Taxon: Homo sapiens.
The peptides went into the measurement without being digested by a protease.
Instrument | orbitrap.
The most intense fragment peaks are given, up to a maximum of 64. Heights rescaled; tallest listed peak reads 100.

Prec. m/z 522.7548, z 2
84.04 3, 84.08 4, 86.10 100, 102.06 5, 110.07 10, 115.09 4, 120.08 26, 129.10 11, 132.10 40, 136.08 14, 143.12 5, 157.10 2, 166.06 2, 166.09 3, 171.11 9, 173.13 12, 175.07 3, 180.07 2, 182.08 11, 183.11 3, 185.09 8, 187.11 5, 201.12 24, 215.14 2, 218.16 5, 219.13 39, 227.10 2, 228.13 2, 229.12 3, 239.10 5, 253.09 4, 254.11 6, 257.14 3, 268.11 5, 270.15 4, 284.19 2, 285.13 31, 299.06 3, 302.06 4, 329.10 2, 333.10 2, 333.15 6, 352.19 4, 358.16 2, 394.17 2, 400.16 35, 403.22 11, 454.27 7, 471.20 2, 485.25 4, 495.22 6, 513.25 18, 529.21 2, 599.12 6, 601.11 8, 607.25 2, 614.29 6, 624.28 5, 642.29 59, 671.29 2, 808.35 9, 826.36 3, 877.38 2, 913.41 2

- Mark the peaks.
  imm E-H2O 84.04
imm L/I 86.10
imm E 102.06
imm H 110.07
imm F 120.08
y1 132.10
internal-PS-CO 157.10
internal-SS 175.07
internal-PS 185.09
y2-H2O 201.12
y2 219.13
internal-EP 227.10
internal-DI 229.12
internal-HD 253.09
a2 257.14
b2 285.13
internal-DIE 358.16
b3 400.16
y4 403.22
a4 485.25
internal-HDIE 495.22
b4 513.25
a5 614.29
b5-H2O 624.28
b5 642.29
b8 913.41

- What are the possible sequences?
  FHDIEPSSL (near certain)

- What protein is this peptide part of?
  Tribbles homolog 2 (TRIB2, Q92519), residues 254 to 262.

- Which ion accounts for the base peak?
  The ion at m/z 86.10 is imm L/I, corresponding to the immonium ion of leucine or isoleucine.